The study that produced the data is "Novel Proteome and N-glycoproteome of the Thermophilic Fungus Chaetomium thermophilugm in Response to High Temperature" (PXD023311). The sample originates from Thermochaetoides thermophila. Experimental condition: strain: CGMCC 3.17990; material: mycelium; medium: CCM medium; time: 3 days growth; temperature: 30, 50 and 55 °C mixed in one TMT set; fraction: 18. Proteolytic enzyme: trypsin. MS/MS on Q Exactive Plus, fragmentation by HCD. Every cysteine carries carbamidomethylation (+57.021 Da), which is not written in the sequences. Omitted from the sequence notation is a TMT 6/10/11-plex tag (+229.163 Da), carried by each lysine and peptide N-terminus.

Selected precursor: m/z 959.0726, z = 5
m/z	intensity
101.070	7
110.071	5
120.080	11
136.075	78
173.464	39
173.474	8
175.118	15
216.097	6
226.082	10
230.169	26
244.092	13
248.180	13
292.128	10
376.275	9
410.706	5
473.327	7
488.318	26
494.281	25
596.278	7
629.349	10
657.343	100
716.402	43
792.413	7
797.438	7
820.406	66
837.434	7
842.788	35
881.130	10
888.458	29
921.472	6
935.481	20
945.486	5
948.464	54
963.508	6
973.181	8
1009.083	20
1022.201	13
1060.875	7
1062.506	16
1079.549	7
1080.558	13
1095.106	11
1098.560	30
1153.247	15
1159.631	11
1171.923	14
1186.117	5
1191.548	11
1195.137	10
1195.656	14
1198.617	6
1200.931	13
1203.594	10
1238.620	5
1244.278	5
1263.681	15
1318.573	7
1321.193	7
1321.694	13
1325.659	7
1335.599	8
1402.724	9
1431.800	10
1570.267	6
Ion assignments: y1 175.12; y4 488.32; y8 888.46; y10 1431.80; y10(2+) 716.40; y13(2+) 1009.08; y15(2+) 1095.11; y16(2+) 1159.63; y17(2+) 1195.14; y18(2+) 1263.68; y18(3+) 842.79; y19(2+) 1321.19; y19(3+) 881.13; y20(2+) 1402.72; y20(3+) 935.48; y21(3+) 973.18; y22(3+) 1022.20; y24(3+) 1079.55; y25(3+) 1098.56; y27(3+) 1171.92; y28(3+) 1200.93; b2 494.28; b3 657.34; b4 820.41; b5 948.46; b6 1062.51; b7 1191.55; b9 1335.60; b9-NH3 1318.57; a3 629.35; a4 792.41; internal-NE-CO 216.10; internal-NE-H2O 226.08; internal-NE 244.09; internal-YQ 292.13; immonium Q 101.07; immonium H 110.07; immonium F 120.08; immonium Y 136.08; whole tag 230.17; y19(2+) isotope 1321.69
Assignment: TYYYQNESGYGGDFIYDHAEGDKIDWKPGMDLTVR
Probability: 0.99
PTMs: only the fixed ones | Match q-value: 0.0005 | Observed mass: 4790.327 Da | Residues whose order the peaks leave open: T1-Y2, G12-D13, G21-D22, K23-D25, W26-K27, P28-D31, L32-V34